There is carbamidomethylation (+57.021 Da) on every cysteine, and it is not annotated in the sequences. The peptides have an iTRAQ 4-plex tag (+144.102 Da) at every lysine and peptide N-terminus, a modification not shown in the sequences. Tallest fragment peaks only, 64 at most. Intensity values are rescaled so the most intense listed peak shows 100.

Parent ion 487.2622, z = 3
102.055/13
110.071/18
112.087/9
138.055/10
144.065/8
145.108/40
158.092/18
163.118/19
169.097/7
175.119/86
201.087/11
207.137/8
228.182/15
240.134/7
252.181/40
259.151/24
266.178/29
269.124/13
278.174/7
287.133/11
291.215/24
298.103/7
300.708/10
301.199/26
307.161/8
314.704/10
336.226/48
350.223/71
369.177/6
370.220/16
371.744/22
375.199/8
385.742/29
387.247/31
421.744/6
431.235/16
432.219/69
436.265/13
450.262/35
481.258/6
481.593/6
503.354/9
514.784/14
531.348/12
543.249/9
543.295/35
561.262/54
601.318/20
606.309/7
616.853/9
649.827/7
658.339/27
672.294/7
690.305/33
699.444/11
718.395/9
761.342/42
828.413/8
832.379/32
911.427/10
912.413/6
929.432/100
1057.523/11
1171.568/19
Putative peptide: NKPAAEEGAER
Conf.: confident
Modified residues: only the fixed ones
Elemental formula: C55[13C]6H102N18[15N]2O21
Intensity explained: 66%
Backbone bonds with an ion: 9 of 10
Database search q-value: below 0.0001
Protein's organism: Mus musculus
Observed mass: 1458.765 Da
Stretches of unproven order: A9-E10
Peak identities:
102.055/13 imm(E)
110.071/18 n/a
112.087/9 imm(R-NH3)
138.055/10 n/a
144.065/8 n/a
145.108/40 cleaved tag
158.092/18 y1-NH3
163.118/19 n/a
169.097/7 int PA
175.119/86 y1
201.087/11 int AE
207.137/8 n/a
228.182/15 n/a
240.134/7 int PAA
252.181/40 n/a
259.151/24 b1
266.178/29 b2^2
269.124/13 n/a
278.174/7 n/a
287.133/11 y2-NH3
291.215/24 n/a
298.103/7 n/a
300.708/10 n/a
301.199/26 n/a
307.161/8 n/a
314.704/10 b3^2
336.226/48 n/a
350.223/71 b4^2
369.177/6 int PAAE
370.220/16 n/a
371.744/22 n/a
375.199/8 y3
385.742/29 b5^2
387.247/31 n/a
421.744/6 n/a
431.235/16 n/a
432.219/69 y4
436.265/13 n/a
450.262/35 b6^2
481.258/6 parent-H2O^3
481.593/6 parent-H2O^3 13C
503.354/9 a2
514.784/14 b7^2
531.348/12 b2
543.249/9 y5-H2O
543.295/35 b8^2
561.262/54 y5
601.318/20 y10^2
606.309/7 n/a
616.853/9 n/a
649.827/7 n/a
658.339/27 n/a
672.294/7 y6-H2O
690.305/33 y6
699.444/11 b4
718.395/9 n/a
761.342/42 y7
828.413/8 n/a
832.379/32 y8
911.427/10 y9-H2O
912.413/6 y9-NH3
929.432/100 y9
1057.523/11 n/a
1171.568/19 n/a

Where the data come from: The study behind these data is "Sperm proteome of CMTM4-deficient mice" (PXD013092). The sample was taken from Mus musculus. Sample details: material: sperm; itraq mix: Cmtm4 knockout and wild type. Digestion protease: trypsin. The data come from Q Exactive.